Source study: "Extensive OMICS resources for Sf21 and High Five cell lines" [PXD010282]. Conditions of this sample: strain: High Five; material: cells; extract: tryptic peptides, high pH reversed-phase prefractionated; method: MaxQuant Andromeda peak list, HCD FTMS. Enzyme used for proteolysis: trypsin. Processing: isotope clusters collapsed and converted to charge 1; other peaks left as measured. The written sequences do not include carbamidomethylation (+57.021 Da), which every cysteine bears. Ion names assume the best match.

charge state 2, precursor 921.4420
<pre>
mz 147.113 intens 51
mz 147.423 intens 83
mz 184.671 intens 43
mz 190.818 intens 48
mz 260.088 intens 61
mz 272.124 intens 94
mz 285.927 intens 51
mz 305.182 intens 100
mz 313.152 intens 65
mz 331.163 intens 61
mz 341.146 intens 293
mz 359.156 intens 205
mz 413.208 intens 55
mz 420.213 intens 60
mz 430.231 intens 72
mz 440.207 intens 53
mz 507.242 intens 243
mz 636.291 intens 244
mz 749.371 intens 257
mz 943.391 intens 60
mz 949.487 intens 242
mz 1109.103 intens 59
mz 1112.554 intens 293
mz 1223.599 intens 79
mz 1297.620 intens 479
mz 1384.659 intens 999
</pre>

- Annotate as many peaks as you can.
  y_1 +K 147.11, y_3 +GT 305.18, y_4 +D 420.21, y_5 +S 507.24, y_6 +E 636.29, y_7 +L 749.37, y_9 +SL 949.49, y_10 +Y 1112.55, y_12 +GQ 1297.62, y_13 +S 1384.66, b_3 +VGD 272.12, b_4 +S 359.16, y_11-NH3 1223.60, b_4-H2O 341.15, b_5-H2O 440.21, a_4 331.16, GDS internal 260.09

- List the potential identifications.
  {"VGDSVSGQYSLLESDGTK": 0.99}

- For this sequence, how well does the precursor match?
  The theoretical value, m/z 921.4418, yields a relative error of +0.2 ppm.

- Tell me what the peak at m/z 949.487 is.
  The ion observed at m/z 949.487 is y_9. It represents the last 9 residues (SLLESDGTK), charge 1+.

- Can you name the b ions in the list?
  b3 and b4.

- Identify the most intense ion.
  That peak, m/z 1384.659, is y_13: the last 13 residues (SGQYSLLESDGTK), charge 1+.